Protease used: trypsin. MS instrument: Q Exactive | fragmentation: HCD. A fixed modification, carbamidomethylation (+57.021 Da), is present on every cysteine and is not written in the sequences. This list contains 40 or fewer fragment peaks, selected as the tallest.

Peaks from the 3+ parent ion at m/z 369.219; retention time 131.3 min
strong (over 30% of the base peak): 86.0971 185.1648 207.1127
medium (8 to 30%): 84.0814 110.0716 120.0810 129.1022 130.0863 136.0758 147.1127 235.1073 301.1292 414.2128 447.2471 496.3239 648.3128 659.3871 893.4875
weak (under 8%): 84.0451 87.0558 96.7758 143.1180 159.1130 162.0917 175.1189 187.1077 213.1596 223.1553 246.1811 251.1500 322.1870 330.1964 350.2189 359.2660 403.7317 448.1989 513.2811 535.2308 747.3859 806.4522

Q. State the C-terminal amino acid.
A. Lysine, symbol K.

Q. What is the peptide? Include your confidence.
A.
* LVSFYHLVK	high, 99%

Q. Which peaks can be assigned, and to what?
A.
imm(K-NH3)	84.0814
imm(L/I)	86.0971
imm(H)	110.0716
imm(F)	120.0810
y1-H2O	129.1022
y1-NH3	130.0863
imm(Y)	136.0758
y1	147.1127
int(VS-CO)	159.1130
a2	185.1648
int(VS)	187.1077
int(SF-CO)	207.1127
b2	213.1596
int(HL-CO)	223.1553
int(SF)	235.1073
y2	246.1811
int(HL)	251.1500
int(YH)	301.1292
y5++	330.1964
int(HLV)	350.2189
y3	359.2660
y6++	403.7317
int(YHL)	414.2128
y7++	447.2471
int(FYH)	448.1989
y4	496.3239
int(YHLV)	513.2811
int(SFYH)	535.2308
y5	659.3871
b6	747.3859
y6	806.4522
y7	893.4875

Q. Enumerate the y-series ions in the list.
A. y1, y2, y3, y4, y5, y6 and y7.